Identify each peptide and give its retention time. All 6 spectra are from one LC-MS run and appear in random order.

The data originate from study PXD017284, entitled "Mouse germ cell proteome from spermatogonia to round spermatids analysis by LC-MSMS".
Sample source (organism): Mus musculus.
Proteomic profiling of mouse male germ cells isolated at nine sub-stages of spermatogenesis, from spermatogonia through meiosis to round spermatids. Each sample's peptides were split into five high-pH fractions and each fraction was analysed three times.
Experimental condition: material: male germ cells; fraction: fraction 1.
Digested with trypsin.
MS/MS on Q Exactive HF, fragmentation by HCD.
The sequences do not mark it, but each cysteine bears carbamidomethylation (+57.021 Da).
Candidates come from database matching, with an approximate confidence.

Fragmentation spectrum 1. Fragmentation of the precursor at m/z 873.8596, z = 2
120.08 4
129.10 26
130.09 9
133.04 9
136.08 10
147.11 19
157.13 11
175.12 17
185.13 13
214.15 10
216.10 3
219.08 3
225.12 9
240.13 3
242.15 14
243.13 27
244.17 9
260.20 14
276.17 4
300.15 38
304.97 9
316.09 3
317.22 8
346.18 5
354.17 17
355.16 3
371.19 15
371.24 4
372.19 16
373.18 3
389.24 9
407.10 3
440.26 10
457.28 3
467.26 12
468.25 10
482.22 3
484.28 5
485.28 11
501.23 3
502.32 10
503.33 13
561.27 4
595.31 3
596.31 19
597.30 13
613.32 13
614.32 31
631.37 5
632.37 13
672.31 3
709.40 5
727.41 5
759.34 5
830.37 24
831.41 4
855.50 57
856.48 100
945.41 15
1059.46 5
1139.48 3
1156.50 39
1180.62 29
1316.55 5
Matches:
1. AIDMCPNN(deam)ASYYGNR | 98%
Explained peaks: 1156.50 (y10); 300.15 (b3); 830.37 (y7); 175.12 (y1); 945.41 (y8); 185.13 (b2); 157.13 (a2); 136.08 (imm. Y); 133.04 (imm. C(cam)); 1316.55 (y11); 759.34 (y6); 1059.46 (y9); 346.18 (y3); 1139.48 (y10-NH3); 407.10 (int(DMC)); 672.31 (y5)
tR = 45.6 min

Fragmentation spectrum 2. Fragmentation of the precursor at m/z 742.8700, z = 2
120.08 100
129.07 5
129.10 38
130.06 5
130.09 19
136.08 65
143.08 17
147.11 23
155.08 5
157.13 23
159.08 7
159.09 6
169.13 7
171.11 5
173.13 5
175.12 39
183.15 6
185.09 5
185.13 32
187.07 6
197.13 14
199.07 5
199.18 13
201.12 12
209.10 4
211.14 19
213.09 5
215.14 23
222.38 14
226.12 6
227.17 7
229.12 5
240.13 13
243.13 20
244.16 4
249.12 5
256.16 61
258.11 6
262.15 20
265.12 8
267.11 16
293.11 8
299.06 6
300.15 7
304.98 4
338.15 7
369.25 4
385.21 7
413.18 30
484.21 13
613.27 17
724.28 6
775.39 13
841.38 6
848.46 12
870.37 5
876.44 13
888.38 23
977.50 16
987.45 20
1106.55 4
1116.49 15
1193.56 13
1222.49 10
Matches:
1. AALLEVFQEAHEQ | 99%
Explained peaks: 120.08 (imm. F); 256.16 (b3); 413.18 (y3); 888.38 (y7); 987.45 (y8); 613.27 (y5); 143.08 (b2); 1116.49 (y9); 484.21 (y4); 338.15 (int(EAH)); 258.11 (y2-H2O); 724.28 (y6-NH3); 129.07 (y1-H2O); 870.37 (y7-H2O); 369.25 (b4)
tR = 73.2 min

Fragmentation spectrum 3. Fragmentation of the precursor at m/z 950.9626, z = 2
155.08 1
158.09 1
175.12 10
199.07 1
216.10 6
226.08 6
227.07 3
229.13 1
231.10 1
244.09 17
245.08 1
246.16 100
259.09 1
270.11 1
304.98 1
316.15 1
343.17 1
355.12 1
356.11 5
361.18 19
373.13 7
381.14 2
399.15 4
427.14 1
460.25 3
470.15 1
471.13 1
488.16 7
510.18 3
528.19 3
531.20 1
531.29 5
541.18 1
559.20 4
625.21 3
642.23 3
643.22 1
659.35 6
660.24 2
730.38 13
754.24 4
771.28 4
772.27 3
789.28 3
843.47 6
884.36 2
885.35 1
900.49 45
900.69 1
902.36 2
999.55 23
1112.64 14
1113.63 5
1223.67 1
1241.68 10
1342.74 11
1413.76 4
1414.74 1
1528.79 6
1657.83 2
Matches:
1. NEEDATELVGLAQAVN(deam)AR | 99%
Explained peaks: 246.16 (y2); 900.49 (y9); 999.55 (y10); 361.18 (y3); 244.09 (b2); 1112.64 (y11); 730.38 (y7); 1342.74 (y13); 1241.68 (y12); 175.12 (y1); 488.16 (b4); 373.13 (b3); 216.10 (a2); 1528.79 (y15); 843.47 (y8); 226.08 (b2-H2O); 659.35 (y6); 356.11 (b3-NH3); 531.29 (y5); 559.20 (b5); 771.28 (b7-H2O); 1413.76 (y14); 460.25 (y4); 227.07 (b2-NH3); 642.23 (b6-H2O); 789.28 (b7); 772.27 (b7-NH3); 884.36 (b8-H2O); 902.36 (b8); 660.24 (b6); 1657.83 (y16); 245.08 (int(ED)); 231.10 (int(TE)); 643.22 (b6-NH3); 531.20 (a5); 229.13 (y2-NH3); 885.35 (b8-NH3); 355.12 (b3-H2O); 541.18 (b5-H2O); 471.13 (b4-NH3); 1223.67 (y12-H2O); 470.15 (b4-H2O); 259.09 (int(EE)); 158.09 (y1-NH3)
tR = 69.8 min

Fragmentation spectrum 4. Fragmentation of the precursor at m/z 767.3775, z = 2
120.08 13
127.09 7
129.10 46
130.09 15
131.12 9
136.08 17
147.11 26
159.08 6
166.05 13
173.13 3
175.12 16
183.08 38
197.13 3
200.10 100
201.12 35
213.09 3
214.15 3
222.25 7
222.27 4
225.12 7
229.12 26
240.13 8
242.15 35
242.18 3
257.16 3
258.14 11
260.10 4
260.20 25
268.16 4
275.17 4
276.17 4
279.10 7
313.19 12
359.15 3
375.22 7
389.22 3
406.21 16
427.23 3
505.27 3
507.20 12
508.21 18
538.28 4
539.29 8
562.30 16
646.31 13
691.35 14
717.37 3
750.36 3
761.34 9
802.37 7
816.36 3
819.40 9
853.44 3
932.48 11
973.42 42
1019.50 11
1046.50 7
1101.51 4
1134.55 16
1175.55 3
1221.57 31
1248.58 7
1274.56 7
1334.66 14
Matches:
1. AQLSN(deam)SLQEGVMQK | 99%
Explained peaks: 200.10 (b2); 129.10 (y1-H2O); 183.08 (b2-NH3); 201.12 (int(LS)); 242.15 (int(QL)); 1221.57 (y11); 147.11 (y1); 406.21 (y3); 1134.55 (y10); 562.30 (y5); 130.09 (y1-NH3); 1334.66 (y12); 691.35 (y6); 313.19 (b3); 258.14 (y2-NH3); 1019.50 (y9); 932.48 (y8); 819.40 (y7); 802.37 (y7-NH3); 260.10 (int(MQ)); 275.17 (y2); 505.27 (y4); 257.16 (y2-H2O); 173.13 (int(LS-CO)); 214.15 (int(QL-CO))
tR = 39.8 min

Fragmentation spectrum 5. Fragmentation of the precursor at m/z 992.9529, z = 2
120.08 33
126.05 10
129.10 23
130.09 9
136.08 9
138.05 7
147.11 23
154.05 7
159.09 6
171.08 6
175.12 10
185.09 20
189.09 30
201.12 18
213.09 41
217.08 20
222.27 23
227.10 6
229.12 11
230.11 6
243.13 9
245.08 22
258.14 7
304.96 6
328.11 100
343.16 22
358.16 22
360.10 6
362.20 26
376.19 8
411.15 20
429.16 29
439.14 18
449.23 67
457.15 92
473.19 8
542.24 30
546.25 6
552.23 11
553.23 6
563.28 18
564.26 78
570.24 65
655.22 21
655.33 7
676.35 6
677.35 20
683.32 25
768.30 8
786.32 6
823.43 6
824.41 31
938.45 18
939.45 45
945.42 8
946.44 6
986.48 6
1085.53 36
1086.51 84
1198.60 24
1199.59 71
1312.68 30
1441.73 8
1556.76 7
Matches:
1. SEPDDELLFDFLN(deam)SSQK | 98%
Explained peaks: 328.11 (int(PDD)); 457.15 (int(EPDD)); 1086.51 (y9); 564.26 (y5); 1199.59 (y10); 449.23 (y4); 570.24 (int(PDDEL)); 939.45 (y8); 213.09 (int(PD)); 120.08 (imm. F); 824.41 (y7); 1312.68 (y11); 189.09 (a2); 429.16 (b4); 362.20 (y3); 683.32 (int(PDDELL)); 147.11 (y1); 129.10 (y1-H2O); 358.16 (int(DEL)); 245.08 (int(DE)); 655.22 (b6-H2O); 185.09 (int(PD-CO)); 217.08 (b2); 411.15 (b4-H2O); 677.35 (y6); 201.12 (int(LN(deam)-CO)); 229.12 (int(LN(deam))); 130.09 (y1-NH3); 243.13 (int(EL)); 376.19 (int(LFD)); 768.30 (b7-H2O); 1441.73 (y12); 473.19 (int(DDEL)); 258.14 (y2-NH3); 1556.76 (y13); 546.25 (y5-H2O); 786.32 (b7); 227.10 (int(EP)); 360.10 (int(DDE))
tR = 83.7 min

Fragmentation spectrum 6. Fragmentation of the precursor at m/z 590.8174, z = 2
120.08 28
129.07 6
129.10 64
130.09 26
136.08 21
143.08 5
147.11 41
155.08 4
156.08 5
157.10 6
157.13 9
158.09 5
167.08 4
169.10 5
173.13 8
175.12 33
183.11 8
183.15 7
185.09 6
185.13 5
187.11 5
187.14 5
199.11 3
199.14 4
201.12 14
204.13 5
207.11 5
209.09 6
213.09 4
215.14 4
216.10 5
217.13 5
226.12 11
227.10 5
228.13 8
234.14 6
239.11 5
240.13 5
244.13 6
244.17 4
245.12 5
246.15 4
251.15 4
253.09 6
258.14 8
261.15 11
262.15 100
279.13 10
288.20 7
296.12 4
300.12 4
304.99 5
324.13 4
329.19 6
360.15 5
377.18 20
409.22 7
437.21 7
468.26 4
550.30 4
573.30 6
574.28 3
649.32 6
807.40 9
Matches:
1. IAN(deam)HLQELNK | 98%
Explained peaks: 129.10 (y1-H2O); 147.11 (y1); 130.09 (y1-NH3); 261.15 (y2); 807.40 (b7); 157.13 (a2); 409.22 (a4); 437.21 (b4); 244.13 (y2-NH3); 185.13 (b2); 550.30 (b5)
tR = 27.1 min